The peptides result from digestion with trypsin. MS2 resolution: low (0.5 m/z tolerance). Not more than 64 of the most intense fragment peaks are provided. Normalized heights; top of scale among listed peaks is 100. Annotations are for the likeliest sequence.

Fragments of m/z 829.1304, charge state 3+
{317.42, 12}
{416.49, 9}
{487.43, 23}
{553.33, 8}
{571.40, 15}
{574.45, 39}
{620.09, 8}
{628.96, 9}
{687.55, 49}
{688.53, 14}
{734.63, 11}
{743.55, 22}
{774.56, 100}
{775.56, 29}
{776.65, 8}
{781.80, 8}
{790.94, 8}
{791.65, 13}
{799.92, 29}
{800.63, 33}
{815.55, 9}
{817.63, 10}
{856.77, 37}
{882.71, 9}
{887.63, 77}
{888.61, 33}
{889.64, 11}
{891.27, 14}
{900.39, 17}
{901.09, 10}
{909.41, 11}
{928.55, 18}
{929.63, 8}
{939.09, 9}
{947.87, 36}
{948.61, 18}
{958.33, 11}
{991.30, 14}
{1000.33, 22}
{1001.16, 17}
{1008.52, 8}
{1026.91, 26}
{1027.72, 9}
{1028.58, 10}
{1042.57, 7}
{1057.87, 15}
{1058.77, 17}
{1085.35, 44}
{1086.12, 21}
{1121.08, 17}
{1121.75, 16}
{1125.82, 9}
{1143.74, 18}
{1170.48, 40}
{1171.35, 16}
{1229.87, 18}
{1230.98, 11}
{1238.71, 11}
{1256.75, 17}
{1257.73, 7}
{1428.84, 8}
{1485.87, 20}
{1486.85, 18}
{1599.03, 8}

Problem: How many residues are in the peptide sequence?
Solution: It contains 25 residues.

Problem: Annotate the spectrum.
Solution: y3 = 317.42 | y4 = 416.49 | y5 = 487.43 | b6-H2O = 553.33 | b6 = 571.40 | y6 = 574.45 | b12-H2O^2 = 620.09 | b12^2 = 628.96 | y7 = 687.55 | y7 iso1 = 688.53 | b15-H2O^2 = 734.63 | b15^2 = 743.55 | y8 = 774.56 | y8 iso1 = 775.56 | b16^2 = 799.92 | b8 = 815.55 | b17^2 = 856.77 | y9 = 887.63 | y9 iso1 = 888.61 | b18-H2O^2 = 891.27 | b18^2 or y18^2 = 900.39 | b9 = 928.55 | b9 iso1 = 929.63 | b19-H2O^2 = 947.87 | y19^2 = 958.33 | b20-H2O^2 = 991.30 | b20^2 = 1000.33 | b10 = 1042.57 | y11 = 1057.87 | b22^2 = 1085.35 | b23^2 = 1121.08 | b11 = 1143.74 | b24^2 = 1170.48 | y13 = 1229.87 | y13 iso1 = 1230.98 | b12-H2O = 1238.71 | b12 = 1256.75 | b12 iso1 = 1257.73 | b14 = 1428.84 | b15 = 1485.87 | b15 iso1 = 1486.85 | b16 = 1599.03

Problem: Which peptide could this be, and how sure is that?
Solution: VSALTVDELNTLGDGLISISAVAVK - near certain, 99%